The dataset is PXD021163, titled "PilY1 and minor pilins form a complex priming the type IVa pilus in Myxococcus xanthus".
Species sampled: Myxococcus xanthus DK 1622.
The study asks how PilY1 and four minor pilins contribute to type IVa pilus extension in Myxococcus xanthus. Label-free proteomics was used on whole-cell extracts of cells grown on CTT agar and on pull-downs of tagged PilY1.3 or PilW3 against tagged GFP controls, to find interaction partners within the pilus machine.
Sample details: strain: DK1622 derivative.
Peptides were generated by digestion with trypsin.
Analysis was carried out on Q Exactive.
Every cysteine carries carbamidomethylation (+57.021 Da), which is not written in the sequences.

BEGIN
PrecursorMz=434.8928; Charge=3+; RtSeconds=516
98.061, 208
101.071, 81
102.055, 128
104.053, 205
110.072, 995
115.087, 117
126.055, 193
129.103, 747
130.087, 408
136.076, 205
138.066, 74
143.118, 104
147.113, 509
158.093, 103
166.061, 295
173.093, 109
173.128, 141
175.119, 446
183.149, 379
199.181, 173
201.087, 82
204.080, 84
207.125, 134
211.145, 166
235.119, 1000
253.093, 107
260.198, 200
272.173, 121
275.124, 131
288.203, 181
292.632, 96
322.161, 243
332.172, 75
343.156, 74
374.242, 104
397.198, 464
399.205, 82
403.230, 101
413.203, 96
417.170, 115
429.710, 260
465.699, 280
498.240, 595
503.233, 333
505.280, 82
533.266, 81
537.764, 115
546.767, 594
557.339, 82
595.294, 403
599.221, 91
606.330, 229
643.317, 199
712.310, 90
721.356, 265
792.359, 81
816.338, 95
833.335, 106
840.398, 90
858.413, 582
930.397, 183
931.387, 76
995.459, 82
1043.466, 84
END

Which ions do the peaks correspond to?
147.113	y1
260.198	y2
374.242	y3
505.280	y4
606.330	y5
721.356	y6
858.413	y7
429.710	y7++
498.240	y8++
546.767	y9++
595.294	y10++
397.198	y10+++
211.145	b2
1043.466	b9
129.103	y1-H2O
130.087	y1-NH3
840.398	y7-H2O
537.764	y9-H2O++
183.149	a2
207.125	PH-CO internal
235.119	PH internal
253.093	HD internal
275.124	HH internal
332.172	PPH internal
104.053	Imm-M
110.072	Imm-H

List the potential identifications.
IPPHHDTMNLK
Posterior probability: 0.99
Alternative assignments: n/a